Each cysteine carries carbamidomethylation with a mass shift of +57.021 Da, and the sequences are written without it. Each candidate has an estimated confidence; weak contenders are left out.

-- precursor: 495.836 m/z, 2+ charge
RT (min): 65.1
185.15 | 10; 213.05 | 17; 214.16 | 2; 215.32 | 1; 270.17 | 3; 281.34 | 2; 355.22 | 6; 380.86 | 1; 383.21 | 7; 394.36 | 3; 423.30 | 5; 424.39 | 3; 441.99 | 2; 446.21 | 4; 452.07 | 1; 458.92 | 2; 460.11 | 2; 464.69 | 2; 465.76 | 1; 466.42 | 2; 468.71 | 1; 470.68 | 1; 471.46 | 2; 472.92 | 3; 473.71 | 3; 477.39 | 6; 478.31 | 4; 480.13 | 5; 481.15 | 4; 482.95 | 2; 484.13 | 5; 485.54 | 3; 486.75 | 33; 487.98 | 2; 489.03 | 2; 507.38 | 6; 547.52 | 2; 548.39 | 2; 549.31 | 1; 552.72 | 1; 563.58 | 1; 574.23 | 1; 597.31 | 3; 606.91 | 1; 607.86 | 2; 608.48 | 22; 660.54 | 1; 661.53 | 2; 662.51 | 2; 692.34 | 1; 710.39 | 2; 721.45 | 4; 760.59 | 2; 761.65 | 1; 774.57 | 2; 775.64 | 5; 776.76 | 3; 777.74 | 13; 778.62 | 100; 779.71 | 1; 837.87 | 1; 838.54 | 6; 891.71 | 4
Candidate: VLGLTLLQK(+6.02)
Estimated confidence: 0.99
Mods: a heavy SILAC label on K9
Calculated mass: 989.6580 Da
Intensity explained: 65%
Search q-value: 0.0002
From protein: Lactoylglutathione lyase (Glo1, Q9CPU0)
Protein positions: 52-60
Precursor neutral mass: 989.657 Da
Peak labels: 185.15 [a2], 213.05 [b2], 270.17 [b3], 281.34 [y2], 355.22 [a4], 383.21 [b4], 394.36 [y3], 486.75 [precursor-H2O++], 507.38 [y4], 597.31 [b6], 608.48 [y5], 721.45 [y6], 778.62 [y7], 779.71 [y7 M+1], 838.54 [b8], 891.71 [y8]

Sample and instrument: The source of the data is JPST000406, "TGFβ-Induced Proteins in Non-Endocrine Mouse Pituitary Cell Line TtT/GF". Origin (species): Mus musculus. The study asks which proteins are induced by TGFβ in the mouse pituitary cell line TtT/GF, which has folliculostellate and pericyte-like properties. SILAC was used: vehicle-treated cells in light medium were mixed with heavy-labelled cells treated with TGFβ or with the TGFβ receptor I inhibitor SB431542, in three experiments, with fractionated samples measured twice. TtT/GF cells SILAC-labelled (light Arg/Lys vs 13C6 Arg/Lys); vehicle (light) mixed with TGFβ or SB431542 (heavy) samples; proteins fractionated into about 24 fractions; LC-MS/MS on LTQ Orbitrap. Sample details: strain: TtT/GF; material: cultured cells; silac mix: vehicle (light) and SB431542 TGFβ receptor I inhibitor (heavy); fraction: fraction 13. Protease for the digest: trypsin. MS/MS acquired on LTQ Orbitrap. The fragment scans are low resolution (about ±0.5 m/z).